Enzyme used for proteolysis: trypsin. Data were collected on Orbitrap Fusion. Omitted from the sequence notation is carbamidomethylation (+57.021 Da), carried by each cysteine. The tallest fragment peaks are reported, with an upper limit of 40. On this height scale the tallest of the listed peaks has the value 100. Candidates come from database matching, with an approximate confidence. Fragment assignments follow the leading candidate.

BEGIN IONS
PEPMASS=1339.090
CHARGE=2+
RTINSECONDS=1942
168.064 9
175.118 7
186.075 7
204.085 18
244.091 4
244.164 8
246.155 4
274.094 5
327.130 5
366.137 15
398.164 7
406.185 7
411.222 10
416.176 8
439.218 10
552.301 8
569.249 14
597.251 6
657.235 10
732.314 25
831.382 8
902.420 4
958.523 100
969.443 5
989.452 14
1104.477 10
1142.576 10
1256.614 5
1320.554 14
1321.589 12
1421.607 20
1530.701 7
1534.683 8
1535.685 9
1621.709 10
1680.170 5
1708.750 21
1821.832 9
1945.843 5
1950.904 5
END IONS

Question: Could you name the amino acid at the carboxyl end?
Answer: That is arginine (R).

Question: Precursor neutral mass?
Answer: The expression (m/z − 1.00728) × 2 evaluates to 2676.165 Da.

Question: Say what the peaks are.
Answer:
175.118 → y1+
246.155 → y2+
406.185 → y3+
569.249 → y4+
732.314 → y5+
831.382 → y6+
902.420 → y7+
989.452 → y8+
1104.477 → y9+
1320.554 → y11+
1421.607 → y12+
1534.683 → y13+
1621.709 → y14+
1708.750 → y15+
1821.832 → y16+
597.251 → b6+
969.443 → b9+
244.091 → b3-H2O+
416.176 → b5-H2O+
1535.685 → y13+ M+1

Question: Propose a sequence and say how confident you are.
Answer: SSSTAYMQLSSLTSEDSAVYYCAR (secure, 99%)